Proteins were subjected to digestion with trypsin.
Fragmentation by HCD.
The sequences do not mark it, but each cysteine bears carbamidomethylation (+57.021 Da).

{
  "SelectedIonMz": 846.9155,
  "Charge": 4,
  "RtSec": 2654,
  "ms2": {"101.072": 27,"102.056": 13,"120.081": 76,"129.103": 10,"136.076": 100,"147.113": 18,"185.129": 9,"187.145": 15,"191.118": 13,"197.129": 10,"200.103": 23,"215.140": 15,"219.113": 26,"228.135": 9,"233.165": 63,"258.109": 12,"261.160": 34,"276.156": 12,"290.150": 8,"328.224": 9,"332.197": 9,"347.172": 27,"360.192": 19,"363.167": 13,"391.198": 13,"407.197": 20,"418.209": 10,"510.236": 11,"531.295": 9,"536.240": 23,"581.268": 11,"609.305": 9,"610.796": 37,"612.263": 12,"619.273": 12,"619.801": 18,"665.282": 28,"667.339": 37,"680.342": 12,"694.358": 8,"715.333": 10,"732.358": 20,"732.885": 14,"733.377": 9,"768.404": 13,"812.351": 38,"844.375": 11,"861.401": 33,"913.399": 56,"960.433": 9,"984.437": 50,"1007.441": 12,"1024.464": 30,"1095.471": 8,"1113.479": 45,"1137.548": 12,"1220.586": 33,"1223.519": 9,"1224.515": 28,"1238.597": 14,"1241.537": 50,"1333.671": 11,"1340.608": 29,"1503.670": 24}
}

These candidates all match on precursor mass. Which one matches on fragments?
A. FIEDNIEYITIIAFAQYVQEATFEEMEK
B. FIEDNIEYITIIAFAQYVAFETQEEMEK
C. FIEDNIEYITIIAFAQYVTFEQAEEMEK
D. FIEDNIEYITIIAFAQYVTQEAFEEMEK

Option A: FIEDNIEYITIIAFAQYVQEATFEEMEK.

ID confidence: 0.99
Matched peaks:
m/z 101.072: Q immonium
m/z 102.056: E immonium
m/z 120.081: F immonium
m/z 129.103: y1-H2O
m/z 136.076: Y immonium
m/z 147.113: y1
m/z 185.129: int. IA
m/z 187.145: int. IT-CO
m/z 191.118: int. AF-CO
m/z 197.129: int. IT-H2O
m/z 200.103: int. AQ
m/z 215.140: int. IT
m/z 219.113: int. AF
m/z 228.135: int. NI
m/z 233.165: a2
m/z 258.109: int. QE
m/z 261.160: b2
m/z 276.156: y2
m/z 290.150: int. AFA
m/z 328.224: int. ITI
m/z 332.197: int. IAF
m/z 347.172: int. FAQ
m/z 363.167: int. AQY
m/z 391.198: int. QYV
m/z 407.197: y3
m/z 418.209: int. AFAQ
m/z 510.236: int. FAQY
m/z 536.240: y4
m/z 612.263: y10-H2O 2+
m/z 619.273: b5
m/z 665.282: y5
m/z 715.333: b6-NH3
m/z 732.358: b6
m/z 812.351: y6
m/z 844.375: b7-NH3
m/z 861.401: b7
m/z 913.399: y7
m/z 984.437: y8
m/z 1007.441: b8-NH3
m/z 1024.464: b8
m/z 1095.471: y9-H2O
m/z 1113.479: y9
m/z 1137.548: b9
m/z 1220.586: b10-H2O
m/z 1223.519: y10-H2O
m/z 1224.515: y10-NH3
m/z 1238.597: b10
m/z 1241.537: y10
m/z 1333.671: b11-H2O
m/z 1340.608: y11
m/z 1503.670: y12